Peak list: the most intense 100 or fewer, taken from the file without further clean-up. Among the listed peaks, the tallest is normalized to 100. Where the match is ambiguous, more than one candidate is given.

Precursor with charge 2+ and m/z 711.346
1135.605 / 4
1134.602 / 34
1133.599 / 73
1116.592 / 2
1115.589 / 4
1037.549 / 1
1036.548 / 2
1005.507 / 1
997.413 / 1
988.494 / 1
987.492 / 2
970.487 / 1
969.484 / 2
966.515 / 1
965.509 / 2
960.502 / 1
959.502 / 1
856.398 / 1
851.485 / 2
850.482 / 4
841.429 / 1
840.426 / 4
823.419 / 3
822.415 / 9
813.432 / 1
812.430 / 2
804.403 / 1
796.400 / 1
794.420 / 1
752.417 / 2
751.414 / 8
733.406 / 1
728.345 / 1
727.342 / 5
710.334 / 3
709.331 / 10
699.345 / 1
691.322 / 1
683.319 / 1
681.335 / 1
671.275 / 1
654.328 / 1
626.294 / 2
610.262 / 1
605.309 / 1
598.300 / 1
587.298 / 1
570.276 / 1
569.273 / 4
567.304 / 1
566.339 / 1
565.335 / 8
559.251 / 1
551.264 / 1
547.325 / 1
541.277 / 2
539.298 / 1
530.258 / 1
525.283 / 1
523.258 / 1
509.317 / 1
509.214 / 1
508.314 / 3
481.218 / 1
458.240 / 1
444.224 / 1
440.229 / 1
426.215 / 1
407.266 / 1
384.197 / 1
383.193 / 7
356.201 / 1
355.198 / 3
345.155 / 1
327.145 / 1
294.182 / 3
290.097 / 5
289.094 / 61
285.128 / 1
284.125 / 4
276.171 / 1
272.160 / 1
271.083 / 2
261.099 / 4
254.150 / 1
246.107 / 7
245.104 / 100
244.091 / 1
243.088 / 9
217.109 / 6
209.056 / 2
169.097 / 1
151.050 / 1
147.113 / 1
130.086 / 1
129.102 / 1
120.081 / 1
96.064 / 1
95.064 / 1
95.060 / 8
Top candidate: EHPADVWGTIFK, carrying a sodium ion in place of a proton (+21.982 Da) at an undetermined site (confidence 0.90)
Observed mass: 1420.677 Da
Fragment matches: 120.081 [imm F] | 129.102 [y1-H2O] | 130.086 [y1-NH3] | 147.113 [y1] | 169.097 [PA internal] | 254.150 [GTI-H2O internal] | 261.099 [a2] | 271.083 [b2-H2O] | 272.160 [GTI internal] | 276.171 [y2-H2O] | 284.125 [PAD internal] | 285.128 [PAD internal M+1] | 289.094 [b2] | 290.097 [b2 M+1] | 294.182 [y2] | 327.145 [WGT-H2O internal] | 345.155 [WGT internal] | 383.193 [PADV internal] | 384.197 [PADV internal M+1] | 407.266 [y3] | 444.224 [VWGT internal] | 458.240 [WGTI internal] | 508.314 [y4] | 509.317 [y4 M+1] | 547.325 [y5-H2O] | 565.335 [y5] | 566.339 [y5 M+1] | 567.304 [y10++] | 569.273 [PADVW internal] | 570.276 [PADVW internal M+1] | 626.294 [PADVWG internal] | 671.275 [b6] | 733.406 [y6-H2O] | 751.414 [y6] | 752.417 [y6 M+1] | 850.482 [y7] | 851.485 [y7 M+1] | 965.509 [y8] | 966.515 [y8 M+1] | 997.413 [b9-H2O] | 1036.548 [y9] | 1037.549 [y9 M+1] | 1115.589 [y10-H2O] | 1116.592 [y10-H2O M+1] | 1133.599 [y10] | 1134.602 [y10 M+1] | 1135.605 [y10 M+2]

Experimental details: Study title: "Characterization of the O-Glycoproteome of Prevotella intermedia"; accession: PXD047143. The specimen is from Prevotella intermedia ATCC 25611 = DSM 20706. Sample conditions: strain: ATCC 25611. Digested with trypsin. The mass spectrometer used for acquisition was Orbitrap Fusion Lumos.